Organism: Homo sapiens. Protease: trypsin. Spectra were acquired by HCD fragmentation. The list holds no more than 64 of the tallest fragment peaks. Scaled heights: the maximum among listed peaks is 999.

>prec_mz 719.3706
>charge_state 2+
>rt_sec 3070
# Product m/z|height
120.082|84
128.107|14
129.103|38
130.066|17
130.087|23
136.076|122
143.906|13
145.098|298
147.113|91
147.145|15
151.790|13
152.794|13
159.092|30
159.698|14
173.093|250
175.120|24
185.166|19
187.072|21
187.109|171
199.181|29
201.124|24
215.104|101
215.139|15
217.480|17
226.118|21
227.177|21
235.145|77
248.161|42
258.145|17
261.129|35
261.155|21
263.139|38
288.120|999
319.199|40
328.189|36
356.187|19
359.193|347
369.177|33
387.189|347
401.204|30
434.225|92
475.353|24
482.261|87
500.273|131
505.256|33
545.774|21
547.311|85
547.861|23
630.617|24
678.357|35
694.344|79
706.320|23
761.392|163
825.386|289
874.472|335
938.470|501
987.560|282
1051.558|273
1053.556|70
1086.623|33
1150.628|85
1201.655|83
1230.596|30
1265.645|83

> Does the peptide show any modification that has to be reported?
Yes. To report: oxidation on M8.

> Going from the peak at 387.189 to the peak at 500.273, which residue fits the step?
For a gap of 113.084, the match is leucine or isoleucine (L/I), with residue mass 113.084.

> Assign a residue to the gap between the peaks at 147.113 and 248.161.
The spacing comes out at 101.048. That corresponds to threonine (T), residue mass 101.048.

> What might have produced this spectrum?
* TADVIIMM[+15.9949]LDATK, probable
* TADVIIM[+15.9949]MLDATK, unlikely
Too few site-determining ions to place the modification firmly.

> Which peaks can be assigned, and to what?
y1-H2O at 129.10, y1-NH3 at 130.09, a2 at 145.10, y1 at 147.11, b2 at 173.09, AD internal at 187.07, DV-CO internal at 187.11, II-CO internal at 199.18, DV internal at 215.10, II internal at 227.18, y2 at 248.16, M[+15.9949]L internal at 261.13, b3 at 288.12, y3 at 319.20, DVI internal at 328.19, a4 at 359.19, b4-H2O at 369.18, b4 at 387.19, LDAT internal at 401.20, y4 at 434.23, b5-H2O at 482.26, b5 at 500.27, IIMM[+15.9949] internal at 505.26, y5 at 547.31, y6 at 694.34, y7-CH4SO at 761.39, y7 at 825.39, y8-CH4SO at 874.47, y8 at 938.47, y9-CH4SO at 987.56, y9 at 1051.56, y10-CH4SO at 1086.62, y10 at 1150.63, y11-CH4SO at 1201.66, y11 at 1265.65

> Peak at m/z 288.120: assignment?
The ion at m/z 288.120 is b3, corresponding to the first 3 residues (TAD), charge 1+.

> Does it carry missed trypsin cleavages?
Zero missed sites.

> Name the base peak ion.
Peak at m/z 288.120, assigned b3: the first 3 residues (TAD), charge 1+.

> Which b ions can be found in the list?
b2, b3, b4 and b5.